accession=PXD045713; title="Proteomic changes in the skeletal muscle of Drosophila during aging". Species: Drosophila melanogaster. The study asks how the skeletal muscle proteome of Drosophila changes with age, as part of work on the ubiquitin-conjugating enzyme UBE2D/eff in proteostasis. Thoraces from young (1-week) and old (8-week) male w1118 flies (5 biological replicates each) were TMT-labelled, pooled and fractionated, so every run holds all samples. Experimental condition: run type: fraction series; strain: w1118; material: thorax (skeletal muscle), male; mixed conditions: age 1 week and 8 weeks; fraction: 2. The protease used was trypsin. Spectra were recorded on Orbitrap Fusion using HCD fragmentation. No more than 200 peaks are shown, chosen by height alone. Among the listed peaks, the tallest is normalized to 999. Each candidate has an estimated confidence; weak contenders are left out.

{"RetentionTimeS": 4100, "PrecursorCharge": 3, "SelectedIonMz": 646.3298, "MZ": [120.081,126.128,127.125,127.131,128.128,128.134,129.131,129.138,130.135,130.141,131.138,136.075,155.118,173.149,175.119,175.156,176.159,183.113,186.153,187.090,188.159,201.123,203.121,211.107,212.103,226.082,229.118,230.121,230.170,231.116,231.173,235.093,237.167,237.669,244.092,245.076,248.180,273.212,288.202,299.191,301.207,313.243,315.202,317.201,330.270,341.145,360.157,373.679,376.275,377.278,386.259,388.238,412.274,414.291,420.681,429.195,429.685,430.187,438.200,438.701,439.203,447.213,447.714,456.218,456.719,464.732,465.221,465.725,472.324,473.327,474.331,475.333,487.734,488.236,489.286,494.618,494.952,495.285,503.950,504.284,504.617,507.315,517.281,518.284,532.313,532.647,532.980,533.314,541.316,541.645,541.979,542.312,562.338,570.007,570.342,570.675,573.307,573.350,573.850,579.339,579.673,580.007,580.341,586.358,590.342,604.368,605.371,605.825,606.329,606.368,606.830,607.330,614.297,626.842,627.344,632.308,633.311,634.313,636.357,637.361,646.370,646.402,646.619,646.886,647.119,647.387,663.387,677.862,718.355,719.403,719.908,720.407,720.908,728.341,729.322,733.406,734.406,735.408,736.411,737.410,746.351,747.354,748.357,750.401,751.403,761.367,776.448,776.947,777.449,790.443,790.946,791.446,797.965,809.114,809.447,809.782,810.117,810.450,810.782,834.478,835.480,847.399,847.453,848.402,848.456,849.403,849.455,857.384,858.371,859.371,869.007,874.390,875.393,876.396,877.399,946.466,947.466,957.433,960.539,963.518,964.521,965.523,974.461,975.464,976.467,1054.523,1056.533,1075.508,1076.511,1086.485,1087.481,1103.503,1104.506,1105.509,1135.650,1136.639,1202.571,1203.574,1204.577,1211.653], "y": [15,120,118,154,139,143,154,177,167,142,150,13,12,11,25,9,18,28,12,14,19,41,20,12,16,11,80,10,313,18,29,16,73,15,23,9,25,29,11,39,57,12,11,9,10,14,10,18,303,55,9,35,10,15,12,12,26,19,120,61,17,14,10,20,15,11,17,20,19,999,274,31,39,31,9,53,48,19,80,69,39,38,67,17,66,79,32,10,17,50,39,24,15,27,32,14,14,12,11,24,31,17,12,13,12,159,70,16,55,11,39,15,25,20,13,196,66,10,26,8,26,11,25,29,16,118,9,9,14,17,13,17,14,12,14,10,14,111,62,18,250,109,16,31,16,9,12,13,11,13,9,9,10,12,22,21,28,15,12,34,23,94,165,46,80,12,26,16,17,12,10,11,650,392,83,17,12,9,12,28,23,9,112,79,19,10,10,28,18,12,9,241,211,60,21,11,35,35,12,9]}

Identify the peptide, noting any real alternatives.
[TMT6plex]-ASEDNEVEVMMPK[TMT6plex]
P(correct): 0.99
Runners-up: none close

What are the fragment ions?
376.28,y1
473.33,y2
237.17,y2(2+)
604.37,y3
735.41,y4
834.48,y5
963.52,y6
301.21,b1
388.24,b2
517.28,b3
632.31,b4
746.35,b5
875.39,b6
974.46,b7
1103.50,b8
1202.57,b9
586.36,y3-H2O
614.30,b4-H2O
728.34,b5-H2O
729.32,b5-NH3
857.38,b6-H2O
858.37,b6-NH3
957.43,b7-NH3
1086.49,b8-NH3
273.21,a1
489.29,a3
718.36,a5
847.40,a6
946.47,a7
1075.51,a8
201.12,int EV-CO
203.12,int VM-CO
211.11,int EV-H2O
226.08,int NE-H2O
229.12,int EV
231.12,int VM
244.09,int NE
245.08,int ED
360.16,int EVM
230.17,tag ion
126.13,tag reporter
127.13,tag reporter
127.13,tag reporter
128.13,tag reporter
128.13,tag reporter
129.13,tag reporter
129.14,tag reporter
130.14,tag reporter
130.14,tag reporter
131.14,tag reporter
230.12,int EV isotope
231.17,tag ion isotope
237.67,y2(2+) isotope
377.28,y1 isotope
474.33,y2 isotope
475.33,y2 2nd isotope
518.28,b3 isotope
605.37,y3 isotope
633.31,b4 isotope
634.31,b4 2nd isotope
736.41,y4 isotope
737.41,y4 2nd isotope
747.35,b5 isotope
748.36,b5 2nd isotope
835.48,y5 isotope
848.40,a6 isotope
849.40,a6 2nd isotope
859.37,b6-NH3 isotope
876.40,b6 isotope
877.40,b6 2nd isotope
947.47,a7 isotope
964.52,y6 isotope
965.52,y6 2nd isotope
975.46,b7 isotope
976.47,b7 2nd isotope
1076.51,a8 isotope
1087.48,b8-NH3 isotope
1104.51,b8 isotope
1105.51,b8 2nd isotope
1203.57,b9 isotope
1204.58,b9 2nd isotope

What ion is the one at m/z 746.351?
Identity of m/z 746.351: b5 - the first 5 residues (ASEDN), charge 1+.

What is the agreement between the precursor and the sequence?
By calculation the m/z is 646.3302, which means an error of -0.6 ppm.

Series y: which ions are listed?
y1, y2, y3, y4, y5 and y6.